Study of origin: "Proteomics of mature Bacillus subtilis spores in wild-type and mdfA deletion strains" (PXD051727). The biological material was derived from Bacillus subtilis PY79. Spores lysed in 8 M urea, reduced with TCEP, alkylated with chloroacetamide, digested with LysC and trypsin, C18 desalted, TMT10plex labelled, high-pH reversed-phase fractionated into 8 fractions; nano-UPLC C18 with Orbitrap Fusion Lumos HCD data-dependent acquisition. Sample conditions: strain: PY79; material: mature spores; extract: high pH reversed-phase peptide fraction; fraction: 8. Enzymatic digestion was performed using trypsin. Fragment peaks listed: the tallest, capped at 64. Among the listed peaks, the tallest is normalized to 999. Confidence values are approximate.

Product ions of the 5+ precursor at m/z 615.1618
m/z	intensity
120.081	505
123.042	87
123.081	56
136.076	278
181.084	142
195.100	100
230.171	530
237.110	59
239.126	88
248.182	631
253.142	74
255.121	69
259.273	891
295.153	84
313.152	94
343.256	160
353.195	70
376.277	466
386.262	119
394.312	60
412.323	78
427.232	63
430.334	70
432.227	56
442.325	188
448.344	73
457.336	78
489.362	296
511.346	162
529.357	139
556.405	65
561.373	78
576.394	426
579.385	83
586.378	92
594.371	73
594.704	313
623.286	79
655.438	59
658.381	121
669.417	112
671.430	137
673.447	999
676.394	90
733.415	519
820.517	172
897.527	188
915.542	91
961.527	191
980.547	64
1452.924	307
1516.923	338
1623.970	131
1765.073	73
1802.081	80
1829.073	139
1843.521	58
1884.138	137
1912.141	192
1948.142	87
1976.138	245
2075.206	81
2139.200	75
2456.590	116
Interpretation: [TMT6plex]-LVSM[Oxidation]GLDVVK[TMT6plex]PSGAFYIFPSIK[TMT6plex]
Conf.: 99%
Chemical formula: C137[13C]12H238N27[15N]3O36S
Mass error: -0.8 ppm
Share of listed intensity explained: 64%
Cleavages seen: 15 of 21
Protein match: Probable N-acetyl-LL-diaminopimelate aminotransferase (dapX, P16524)
Precursor neutral mass: 3070.773 Da
Residues the ladder does not order: L6-D7, V8-K10, P11-A14
Annotation: {"376.277": "y1", "489.362": "y2", "576.394": "y3", "673.447": "y4", "820.517": "y5", "343.256": "b1", "442.325": "b2", "529.357": "b3", "676.394": "b4", "733.415": "b5", "961.527": "b7", "1516.923": "b10", "1829.073": "b14", "1976.138": "b15", "2139.200": "b16", "655.438": "y4-H2O", "511.346": "b3-H2O", "658.381": "b4-H2O", "669.417": "b5-CH4SO", "897.527": "b7-CH4SO", "1452.924": "b10-CH4SO", "1765.073": "b14-CH4SO", "1912.141": "b15-CH4SO", "2075.206": "b16-CH4SO", "1948.142": "a15", "313.152": "int. PSGA", "457.336": "int. VK[TMT6plex]", "556.405": "int. VVK[TMT6plex]", "623.286": "int. PSGAFY", "671.430": "int. DVVK[TMT6plex]", "120.081": "F immonium", "136.076": "Y immonium", "230.171": "cleaved tag"}